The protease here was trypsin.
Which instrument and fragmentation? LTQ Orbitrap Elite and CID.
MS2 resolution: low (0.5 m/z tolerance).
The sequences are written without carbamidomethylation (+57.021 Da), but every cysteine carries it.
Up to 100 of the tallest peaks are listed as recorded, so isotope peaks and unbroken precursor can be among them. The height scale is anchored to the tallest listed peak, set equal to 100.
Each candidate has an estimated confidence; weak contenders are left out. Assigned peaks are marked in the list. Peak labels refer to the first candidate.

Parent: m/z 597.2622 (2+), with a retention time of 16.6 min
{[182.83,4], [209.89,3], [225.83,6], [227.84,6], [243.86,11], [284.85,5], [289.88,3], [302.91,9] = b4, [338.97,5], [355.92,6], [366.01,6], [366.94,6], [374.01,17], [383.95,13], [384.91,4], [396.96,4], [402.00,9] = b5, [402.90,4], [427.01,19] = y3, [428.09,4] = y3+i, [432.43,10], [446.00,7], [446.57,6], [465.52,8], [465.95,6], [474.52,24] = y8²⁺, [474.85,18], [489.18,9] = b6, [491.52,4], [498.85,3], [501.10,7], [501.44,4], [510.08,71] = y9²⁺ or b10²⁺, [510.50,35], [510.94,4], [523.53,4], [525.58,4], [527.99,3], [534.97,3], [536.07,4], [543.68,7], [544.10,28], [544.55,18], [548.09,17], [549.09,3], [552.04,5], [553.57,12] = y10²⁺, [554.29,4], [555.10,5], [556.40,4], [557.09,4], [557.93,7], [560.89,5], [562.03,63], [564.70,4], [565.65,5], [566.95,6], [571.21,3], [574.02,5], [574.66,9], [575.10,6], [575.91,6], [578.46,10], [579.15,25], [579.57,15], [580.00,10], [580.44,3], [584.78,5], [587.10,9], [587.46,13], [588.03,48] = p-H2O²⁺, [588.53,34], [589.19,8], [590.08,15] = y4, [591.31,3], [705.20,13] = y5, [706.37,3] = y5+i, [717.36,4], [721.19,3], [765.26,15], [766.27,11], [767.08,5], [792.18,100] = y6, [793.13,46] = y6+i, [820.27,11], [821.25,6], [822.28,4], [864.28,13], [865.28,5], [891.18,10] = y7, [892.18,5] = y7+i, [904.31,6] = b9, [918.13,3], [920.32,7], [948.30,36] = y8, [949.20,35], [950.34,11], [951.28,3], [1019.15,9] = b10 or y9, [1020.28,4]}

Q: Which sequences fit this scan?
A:
#1 SSAGVSDYHDR (confidence 0.99)